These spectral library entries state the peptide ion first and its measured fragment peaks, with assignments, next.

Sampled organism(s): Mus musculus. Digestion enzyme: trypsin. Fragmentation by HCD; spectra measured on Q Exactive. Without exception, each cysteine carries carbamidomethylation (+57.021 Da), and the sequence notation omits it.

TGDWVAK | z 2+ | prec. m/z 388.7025
56.050; 16.2
60.045; 10.3
70.066; 51.2
72.081; 49.5 [immonium V]
74.060; 100.0 [a1]
84.045; 40.6
84.081; 34.6 [immonium K-NH3]
86.097; 46.6
88.040; 9.9 [immonium D]
102.055; 26.4
104.053; 11.3
129.103; 46.0 [y1-H2O]
130.087; 18.2 [y1-NH3]
131.082; 20.9 [a2]
133.043; 18.2
136.076; 59.5
141.103; 21.7
143.118; 24.5
147.113; 53.5 [y1]
159.077; 25.1 [b2]
159.092; 14.1 [immonium W]
169.097; 38.6
175.119; 28.2
218.150; 23.4 [y2]
237.124; 18.3
240.135; 30.8
244.166; 13.9
268.166; 11.1
288.204; 41.1
311.208; 12.0
319.593; 9.7
341.219; 33.1
354.214; 15.6
371.230; 26.5
403.231; 16.0
440.261; 59.2
503.299; 11.5 [y4]
610.368; 25.7
618.328; 10.8 [y5]
675.349; 23.4 [y6]
Reliability: confident, 99%

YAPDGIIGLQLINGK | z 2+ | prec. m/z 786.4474
110.071; 9.1
120.081; 13.9
129.102; 16.5 [y1-H2O]
136.076; 62.4 [immonium Y]
147.113; 12.9 [y1]
204.134; 10.6 [y2]
207.113; 20.0 [a2]
213.087; 18.7
230.077; 23.2
233.092; 11.1
235.108; 11.6 [b2]
250.119; 100.0
270.108; 29.6 [int(PDG)]
278.113; 65.2
294.181; 9.6
318.177; 21.1 [y3]
355.198; 24.9
383.193; 30.2 [int(PDGI)]
391.197; 63.5
414.197; 15.1
431.261; 10.1 [y4]
441.253; 16.5
496.276; 11.8 [int(PDGII)]
527.286; 10.7
544.346; 11.1 [y5]
554.333; 16.9
667.416; 11.4
669.397; 32.3 [y13++]
775.370; 13.7
839.466; 15.2
842.510; 42.3 [y8]
888.453; 10.2
954.492; 17.1
955.594; 38.9 [y9]
1001.537; 9.2
1083.542; 29.0
1125.718; 12.0
1182.600; 62.4
1295.685; 28.8
1338.786; 9.7
Reliability: confident, 99%

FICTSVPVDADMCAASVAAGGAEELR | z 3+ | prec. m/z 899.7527
233.163; 9.1 [a2]
261.160; 8.9 [b2]
262.086; 6.7 [int(CT)]
288.203; 13.3 [y2]
316.166; 12.3
331.108; 8.6
383.191; 7.4 [int(PVDA)]
417.248; 8.9 [y3]
421.189; 11.7 [b3]
429.250; 7.3
430.177; 12.4
447.234; 8.5
498.219; 20.2 [int(PVDAD)]
591.260; 12.1 [b5-H2O]
599.315; 15.1 [y5-H2O]
609.271; 6.5 [b5]
617.328; 7.3 [y5]
647.935; 6.5
674.346; 26.4 [y6]
690.326; 36.5 [b6-H2O]
708.340; 27.1 [b6]
731.368; 69.4 [y7]
802.404; 59.0 [y8]
860.327; 6.3
873.442; 100.0 [y9]
931.366; 13.1
972.513; 21.7 [y10]
973.501; 12.2
995.445; 6.9 [y20++]
996.469; 6.7
1000.392; 12.3
1004.458; 8.2
1018.395; 6.5
1059.543; 37.4 [y11]
1099.455; 7.1
1130.573; 15.2 [y12]
1180.539; 6.5
1188.523; 6.6
1201.613; 11.2 [y13]
1361.641; 11.0 [y14]
Reliability: confident, 99%

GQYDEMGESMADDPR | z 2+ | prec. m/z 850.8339
118.886; 1.7
129.066; 1.9
136.076; 7.8 [immonium Y]
139.630; 1.7
156.044; 2.1
158.093; 2.6 [a2]
166.884; 1.9
169.061; 9.1 [b2-NH3]
175.120; 7.2 [y1]
180.024; 2.3
186.088; 21.6 [b2]
224.104; 3.9
245.077; 3.1 [int(DE)]
246.158; 4.8
272.172; 100.0 [y2]
279.097; 5.1 [int(YD)]
320.715; 2.7
348.193; 3.0
349.152; 2.9 [b3]
363.451; 2.6
408.141; 5.6 [int(YDE)]
573.261; 5.7 [y5]
720.865; 4.1
735.813; 3.4
768.858; 3.4
791.328; 5.7 [y7]
792.528; 3.9
977.402; 20.8 [y9]
1108.448; 9.5 [y10]
1237.473; 6.6 [y11]
1352.506; 4.9 [y12]
1515.562; 7.8 [y13]
Reliability: confident, 99%